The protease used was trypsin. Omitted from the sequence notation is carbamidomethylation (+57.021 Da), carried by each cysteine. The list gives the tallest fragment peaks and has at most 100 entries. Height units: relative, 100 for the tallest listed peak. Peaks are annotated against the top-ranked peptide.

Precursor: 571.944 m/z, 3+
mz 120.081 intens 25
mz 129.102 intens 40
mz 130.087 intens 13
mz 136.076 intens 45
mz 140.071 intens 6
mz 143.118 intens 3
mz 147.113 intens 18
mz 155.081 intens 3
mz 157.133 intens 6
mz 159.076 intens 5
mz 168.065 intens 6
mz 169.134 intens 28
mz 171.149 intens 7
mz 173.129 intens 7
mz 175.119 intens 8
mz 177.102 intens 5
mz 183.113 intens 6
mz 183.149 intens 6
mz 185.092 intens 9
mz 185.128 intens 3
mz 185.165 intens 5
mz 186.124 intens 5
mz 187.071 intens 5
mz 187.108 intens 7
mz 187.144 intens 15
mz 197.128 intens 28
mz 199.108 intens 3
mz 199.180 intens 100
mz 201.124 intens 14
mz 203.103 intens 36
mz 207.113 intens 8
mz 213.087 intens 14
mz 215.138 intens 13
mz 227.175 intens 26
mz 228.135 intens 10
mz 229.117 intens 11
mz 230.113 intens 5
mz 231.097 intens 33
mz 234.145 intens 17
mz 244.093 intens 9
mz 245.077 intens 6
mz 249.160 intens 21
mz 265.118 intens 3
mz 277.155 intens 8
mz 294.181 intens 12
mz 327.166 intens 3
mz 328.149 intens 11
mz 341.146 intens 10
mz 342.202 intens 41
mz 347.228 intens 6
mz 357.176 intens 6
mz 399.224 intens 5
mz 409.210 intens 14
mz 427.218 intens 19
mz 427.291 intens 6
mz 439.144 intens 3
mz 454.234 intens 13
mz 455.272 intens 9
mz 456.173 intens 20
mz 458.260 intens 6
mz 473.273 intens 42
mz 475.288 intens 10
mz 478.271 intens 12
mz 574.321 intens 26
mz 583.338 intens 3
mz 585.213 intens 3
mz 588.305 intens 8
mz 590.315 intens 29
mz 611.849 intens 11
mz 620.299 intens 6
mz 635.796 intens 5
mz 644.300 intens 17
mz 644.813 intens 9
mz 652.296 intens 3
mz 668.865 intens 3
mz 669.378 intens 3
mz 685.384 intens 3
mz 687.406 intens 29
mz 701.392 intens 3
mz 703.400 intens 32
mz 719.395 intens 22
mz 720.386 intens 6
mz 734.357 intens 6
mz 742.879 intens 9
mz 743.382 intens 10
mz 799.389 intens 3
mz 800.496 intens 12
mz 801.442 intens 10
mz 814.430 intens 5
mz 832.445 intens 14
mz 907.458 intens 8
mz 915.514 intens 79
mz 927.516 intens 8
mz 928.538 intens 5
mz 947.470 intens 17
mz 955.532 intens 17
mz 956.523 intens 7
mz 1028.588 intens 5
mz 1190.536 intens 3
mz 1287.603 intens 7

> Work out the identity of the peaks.
* 147.113 = y1
* 234.145 = y2
* 347.228 = y3
* 475.288 = y4
* 590.315 = y5
* 703.400 = y6
* 832.445 = y7
* 947.470 = y8
* 1190.536 = y10
* 1287.603 = y11
* 644.300 = y11 2+
* 231.097 = b2
* 328.149 = b3
* 427.218 = b4
* 129.102 = y1-H2O
* 130.087 = y1-NH3
* 458.260 = y4-NH3
* 685.384 = y6-H2O
* 814.430 = y7-H2O
* 635.796 = y11-NH3 2+
* 213.087 = b2-H2O
* 409.210 = b4-H2O
* 203.103 = a2
* 399.224 = a4
* 294.181 = int(PVP)
* 341.146 = int(PDQ)
* 357.176 = int(LDQ)
* 456.173 = int(PDQD)
* 585.213 = int(PDQDE)
* 652.296 = int(PVPDQD)

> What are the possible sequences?
TEPVPDQDELDQLSK
Posterior probability: 99%

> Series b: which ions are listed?
b2, b3 and b4.

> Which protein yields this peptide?
Carboxypeptidase A1 (CPA1, P15085, Homo sapiens), residues 320 to 334.

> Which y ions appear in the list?
y1, y2, y3, y4, y5, y6, y7, y8, y10 and y11.